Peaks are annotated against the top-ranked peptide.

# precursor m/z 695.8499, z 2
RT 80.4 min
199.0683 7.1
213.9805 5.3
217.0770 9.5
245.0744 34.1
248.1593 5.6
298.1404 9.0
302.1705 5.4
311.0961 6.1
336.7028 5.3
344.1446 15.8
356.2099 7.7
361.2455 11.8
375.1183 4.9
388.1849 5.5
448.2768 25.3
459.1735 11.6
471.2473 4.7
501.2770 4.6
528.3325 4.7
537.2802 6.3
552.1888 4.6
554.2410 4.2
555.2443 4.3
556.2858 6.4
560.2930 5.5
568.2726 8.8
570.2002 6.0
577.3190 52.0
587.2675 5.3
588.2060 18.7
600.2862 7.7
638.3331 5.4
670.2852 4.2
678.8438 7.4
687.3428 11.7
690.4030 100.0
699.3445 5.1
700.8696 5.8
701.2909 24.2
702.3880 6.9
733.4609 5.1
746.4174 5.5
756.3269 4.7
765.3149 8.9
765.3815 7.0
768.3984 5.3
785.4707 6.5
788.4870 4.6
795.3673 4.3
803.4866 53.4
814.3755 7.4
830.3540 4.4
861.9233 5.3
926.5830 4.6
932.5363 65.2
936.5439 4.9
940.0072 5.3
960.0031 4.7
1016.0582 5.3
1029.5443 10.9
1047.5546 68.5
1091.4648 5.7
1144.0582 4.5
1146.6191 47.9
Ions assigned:
* 248.16 = y2 +TK
* 361.25 = y3 +L
* 448.28 = y4 +S
* 577.32 = y5 +E
* 690.40 = y6 +L
* 803.49 = y7 +L
* 932.54 = y8 +E
* 1047.55 = y9 +D
* 1146.62 = y10 +V
* 638.33 = y11(2+) +E
* 245.07 = b2 +DE
* 344.14 = b3 +V
* 459.17 = b4 +D
* 588.21 = b5 +E
* 701.29 = b6 +L
* 814.38 = b7 +L
* 560.29 = y5-NH3
* 336.70 = y6-H2O(2+)
* 785.47 = y7-H2O
* 1029.54 = y9-H2O
* 570.20 = b5-H2O
* 687.34 = parent-NH3(2+)
* 302.17 = internal-SLT
* 471.25 = internal-DELL
Assignment: DEVDELLESLTK
Estimated probability: 0.99
Mods: none | Calculated monoisotopic mass: 1389.6875 Da | Explained intensity: 72% | Bond coverage: 10 of 11 | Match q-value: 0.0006 | Order not fixed by the main ion series: T11-K12

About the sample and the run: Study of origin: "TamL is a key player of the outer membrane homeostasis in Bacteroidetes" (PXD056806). The sample was sourced from Flavobacterium johnsoniae. Conditions of this sample: medium: CYE medium. Protein digestion was performed with trypsin. Recorded on timsTOF Pro.